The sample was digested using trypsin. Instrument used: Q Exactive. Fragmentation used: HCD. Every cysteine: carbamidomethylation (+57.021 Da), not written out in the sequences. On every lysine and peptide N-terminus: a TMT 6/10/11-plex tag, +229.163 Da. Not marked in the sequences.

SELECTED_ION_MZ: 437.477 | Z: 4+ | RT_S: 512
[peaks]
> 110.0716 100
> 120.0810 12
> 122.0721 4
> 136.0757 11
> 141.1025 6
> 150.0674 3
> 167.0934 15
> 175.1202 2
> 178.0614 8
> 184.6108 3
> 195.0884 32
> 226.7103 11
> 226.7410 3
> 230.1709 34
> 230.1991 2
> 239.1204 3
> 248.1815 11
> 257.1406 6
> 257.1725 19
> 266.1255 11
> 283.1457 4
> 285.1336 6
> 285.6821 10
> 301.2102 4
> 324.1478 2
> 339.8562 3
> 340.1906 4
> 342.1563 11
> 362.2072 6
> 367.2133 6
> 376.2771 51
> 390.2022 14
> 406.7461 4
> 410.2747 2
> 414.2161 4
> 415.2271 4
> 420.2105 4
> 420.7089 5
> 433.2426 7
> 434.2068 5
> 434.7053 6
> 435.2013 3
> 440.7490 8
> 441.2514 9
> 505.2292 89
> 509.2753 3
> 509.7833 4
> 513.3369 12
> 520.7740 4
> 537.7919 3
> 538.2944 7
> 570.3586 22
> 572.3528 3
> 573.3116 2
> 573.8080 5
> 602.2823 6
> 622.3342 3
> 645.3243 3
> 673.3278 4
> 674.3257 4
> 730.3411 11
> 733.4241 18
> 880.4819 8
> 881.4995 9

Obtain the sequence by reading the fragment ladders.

The precursor at m/z 437.477, charge 4+, has a neutral mass of 1745.879 Da.

Stepping through the y ions from the C-terminus, beginning from water plus a proton (19.018):
y1 376.2771: +357.2593 = K(+229.16)
y2 513.3369: +137.0598 = H
y3 570.3586: +57.0217 = G
y4 733.4241: +163.0655 = Y
y5 880.4819: +147.0578 = F
Spacing between the final y ion and MH+: 866.40 = a gap, not read here

b-ion ladder, read starting at the N-terminus, from a single proton (1.007):
b1 390.2022: +389.1949 = C(+57.02) with the terminal +229.16
b2 505.2292: +115.0270 = D
b3 602.2823: +97.0531 = P
b4 673.3278: +71.0455 = A
b5 730.3411: +57.0133 = G

Joining the ladders at b 730.3411 and y 880.4819: 137.07 = H

The peptide comes out as CDPAGHFYGHK, calculated mass 1745.871 Da.

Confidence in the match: 0.90
Fragment matches: 110.07 is imm H, 120.08 is imm F, 136.08 is imm Y, 167.09 is int(GH-CO), 195.09 is int(GH), 230.17 is tag ion, 257.14 is int(HF-CO), 257.17 is y2 2+, 266.13 is int(AGH), 285.13 is int(HF), 285.68 is y3 2+, 339.86 is y6 3+, 342.16 is int(GHF), 362.21 is a1, 367.21 is y4 2+, 376.28 is y1, 390.20 is b1, 434.21 is b6 2+, 440.75 is y5 2+, 505.23 is b2, 509.28 is y6 2+, 509.78 is y6 2+ iso1, 513.34 is y2, 537.79 is y7 2+, 570.36 is y3, 573.31 is y8 2+, 602.28 is b3, 645.32 is a4, 673.33 is b4, 730.34 is b5, 733.42 is y4, 880.48 is y5